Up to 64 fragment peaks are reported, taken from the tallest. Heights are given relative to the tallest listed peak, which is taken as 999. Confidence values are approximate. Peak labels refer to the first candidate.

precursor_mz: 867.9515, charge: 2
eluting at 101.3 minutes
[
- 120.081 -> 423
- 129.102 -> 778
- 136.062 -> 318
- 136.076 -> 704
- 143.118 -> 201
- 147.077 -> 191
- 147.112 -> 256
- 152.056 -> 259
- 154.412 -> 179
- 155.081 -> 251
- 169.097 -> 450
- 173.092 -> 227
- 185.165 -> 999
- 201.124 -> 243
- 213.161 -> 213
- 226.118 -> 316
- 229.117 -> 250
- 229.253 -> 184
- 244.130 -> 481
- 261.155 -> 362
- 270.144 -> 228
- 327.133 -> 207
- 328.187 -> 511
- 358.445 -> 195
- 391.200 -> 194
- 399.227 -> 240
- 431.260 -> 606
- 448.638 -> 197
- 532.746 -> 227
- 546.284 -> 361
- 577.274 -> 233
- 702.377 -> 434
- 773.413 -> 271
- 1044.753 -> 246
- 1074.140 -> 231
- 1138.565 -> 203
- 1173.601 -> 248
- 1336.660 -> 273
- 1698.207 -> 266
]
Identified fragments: y1 (147.112); y3 (261.155); y5 (431.260); y6 (546.284); y8 (702.377); y9 (773.413); y13 (1173.601); y14 (1336.660); b2 (213.161); b3 (328.187); b4 (399.227); y1-18 (129.102); y3-17 (244.130); a2 (185.165); TA-18 internal (155.081); TA internal (173.092); ID-28 internal (201.124); ID internal (229.117); imm. Y (136.076)
Proposed sequence: VIDAYTADLAGVDGIGGK - confident
Formula: C76H123N19O27
Calculated monoisotopic mass: 1733.8836 Da
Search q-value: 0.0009
Stretches of unproven order: V1-I2, T6-L9, G11-V12, G14-I15

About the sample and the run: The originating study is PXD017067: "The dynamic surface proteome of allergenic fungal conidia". Recorded for this sample: strain: CEA10; material: resting conidia. Cleaved with trypsin. The instrument in this experiment was Q Exactive.